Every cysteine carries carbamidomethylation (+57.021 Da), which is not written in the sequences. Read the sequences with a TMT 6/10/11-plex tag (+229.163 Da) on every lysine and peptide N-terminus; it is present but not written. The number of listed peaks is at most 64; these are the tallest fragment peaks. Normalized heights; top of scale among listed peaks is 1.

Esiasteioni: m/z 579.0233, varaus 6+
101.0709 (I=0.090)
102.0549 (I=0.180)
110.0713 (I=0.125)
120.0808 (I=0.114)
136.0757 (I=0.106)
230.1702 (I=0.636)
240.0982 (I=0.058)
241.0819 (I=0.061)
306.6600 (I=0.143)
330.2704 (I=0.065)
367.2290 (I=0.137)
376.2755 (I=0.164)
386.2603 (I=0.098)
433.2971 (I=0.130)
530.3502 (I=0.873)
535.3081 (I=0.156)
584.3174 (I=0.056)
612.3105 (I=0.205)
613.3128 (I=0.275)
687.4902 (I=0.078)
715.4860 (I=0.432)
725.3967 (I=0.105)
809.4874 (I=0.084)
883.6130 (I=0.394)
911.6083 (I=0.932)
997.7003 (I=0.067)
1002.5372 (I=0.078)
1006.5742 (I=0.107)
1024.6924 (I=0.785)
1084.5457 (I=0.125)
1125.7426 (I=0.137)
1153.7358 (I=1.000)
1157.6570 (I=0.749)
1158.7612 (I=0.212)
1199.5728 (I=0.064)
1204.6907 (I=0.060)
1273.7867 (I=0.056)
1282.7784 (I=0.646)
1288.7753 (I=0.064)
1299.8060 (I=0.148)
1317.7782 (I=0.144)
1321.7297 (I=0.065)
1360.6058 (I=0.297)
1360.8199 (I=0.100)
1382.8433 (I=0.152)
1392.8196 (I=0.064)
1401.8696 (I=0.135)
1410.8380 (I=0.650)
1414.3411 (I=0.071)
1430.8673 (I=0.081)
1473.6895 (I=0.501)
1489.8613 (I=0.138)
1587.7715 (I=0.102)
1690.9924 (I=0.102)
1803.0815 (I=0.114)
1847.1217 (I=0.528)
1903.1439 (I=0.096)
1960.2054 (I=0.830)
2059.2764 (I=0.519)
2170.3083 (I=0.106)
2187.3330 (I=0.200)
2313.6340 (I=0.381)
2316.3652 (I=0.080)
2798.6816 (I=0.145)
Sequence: QKPVLEEQVIKESDASKIPGK (0.99)
Modifications: only the fixed ones | Molecular formula: C142[13C]20H275N32[15N]5O44 | Monoisotopic mass: 3468.0941 Da | Mass error: +0.6 ppm | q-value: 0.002 | Protein match: Kinectin (KTN1, Q86UP2) | Position in protein: 121-141 | Taxon: Homo sapiens | Precursor neutral mass: 3468.096 Da | Order taken from the database: Q1-K2, P3-V4, A15-I18
Peak assignments: immonium Q at 101.0709, immonium E at 102.0549, tag ion at 230.1702, y1 at 376.2755, y2 at 433.2971, y3 at 530.3502, a2 at 687.4902, b2 at 715.4860, a4 at 883.6130, b4 at 911.6083, b5 at 1024.6924, a6 at 1125.7426, b6 at 1153.7358, y7 at 1158.7612, y8 at 1273.7867, b7 at 1282.7784, y9 at 1360.8199, a8 at 1382.8433, b8-H2O at 1392.8196, b8 at 1410.8380, y10 at 1489.8613, y11 at 1847.1217, y12 at 1960.2054, y13 at 2059.2764, y14-NH3 at 2170.3083, y14 at 2187.3330, y15 at 2316.3652

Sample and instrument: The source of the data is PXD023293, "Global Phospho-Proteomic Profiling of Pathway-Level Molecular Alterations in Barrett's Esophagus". The biological material was derived from Homo sapiens. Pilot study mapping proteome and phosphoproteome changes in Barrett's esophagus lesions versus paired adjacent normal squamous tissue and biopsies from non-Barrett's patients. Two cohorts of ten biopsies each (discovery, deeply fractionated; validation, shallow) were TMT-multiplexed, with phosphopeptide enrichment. Sample details: material: esophageal biopsy; multiplexed: Barrett's esophagus, paired adjacent normal and non-Barrett's control biopsies. Protein cleavage by trypsin. Instrument: Q Exactive HF-X. Fragment peaks have been charge-reduced to 1+ wherever their charge could be determined.